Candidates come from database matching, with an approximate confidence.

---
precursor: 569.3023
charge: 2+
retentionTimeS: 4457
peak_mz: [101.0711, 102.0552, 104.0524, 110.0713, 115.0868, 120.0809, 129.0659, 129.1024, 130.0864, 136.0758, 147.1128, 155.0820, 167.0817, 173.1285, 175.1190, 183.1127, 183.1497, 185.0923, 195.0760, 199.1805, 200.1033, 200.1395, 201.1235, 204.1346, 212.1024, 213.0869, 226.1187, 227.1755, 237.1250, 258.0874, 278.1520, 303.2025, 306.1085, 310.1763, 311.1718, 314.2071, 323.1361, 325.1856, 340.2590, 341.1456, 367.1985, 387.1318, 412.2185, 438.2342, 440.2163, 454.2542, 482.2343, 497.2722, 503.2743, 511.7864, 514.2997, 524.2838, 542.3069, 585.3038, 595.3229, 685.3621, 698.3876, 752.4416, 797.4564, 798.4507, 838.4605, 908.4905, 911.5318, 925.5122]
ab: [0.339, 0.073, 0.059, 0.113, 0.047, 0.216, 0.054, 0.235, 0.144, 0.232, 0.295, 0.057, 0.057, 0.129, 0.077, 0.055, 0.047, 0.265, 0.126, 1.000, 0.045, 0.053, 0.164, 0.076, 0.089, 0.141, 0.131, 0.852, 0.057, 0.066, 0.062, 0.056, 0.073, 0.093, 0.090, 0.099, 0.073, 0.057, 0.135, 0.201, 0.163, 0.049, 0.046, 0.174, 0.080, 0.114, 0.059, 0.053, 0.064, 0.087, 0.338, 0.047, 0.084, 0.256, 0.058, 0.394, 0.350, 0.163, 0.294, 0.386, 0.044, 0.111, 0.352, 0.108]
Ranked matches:
* DPQVLFAGYK (99%)
Modifications: none | Molecular formula: C54H80N12O15 | Monoisotopic mass: 1136.5866 Da | Precursor mass error: +3.0 ppm | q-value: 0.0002 | Residues whose order the peaks leave open: none
Ion assignments:
- y6, 698.3876
- Q immonium, 101.0711
- y1, 147.1128
- y7, 797.4564
- a2, 185.0923
- y5, 585.3038
- y1-H2O, 129.1024
- Y immonium, 136.0758
- F immonium, 120.0809
- b3, 341.1456
- y4, 438.2342
- y3, 367.1985
- y1-NH3, 130.0864
- b2, 213.0869
- b2-H2O, 195.0760
- y8-NH3, 908.4905
- y8, 925.5122
- y2, 310.1763
- y9 2+, 511.7864
- b4, 440.2163
- b3-H2O, 323.1361
- y9-NH3 2+, 503.2743
- int PQV, 325.1856
- a4, 412.2185

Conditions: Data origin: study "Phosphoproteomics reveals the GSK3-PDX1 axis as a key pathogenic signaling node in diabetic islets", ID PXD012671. Species listed for the study: Homo sapiens and Mus musculus. Recorded for this sample: material: pancreatic islets. Protease for the digest: trypsin. How were the spectra acquired? On Q Exactive, using HCD.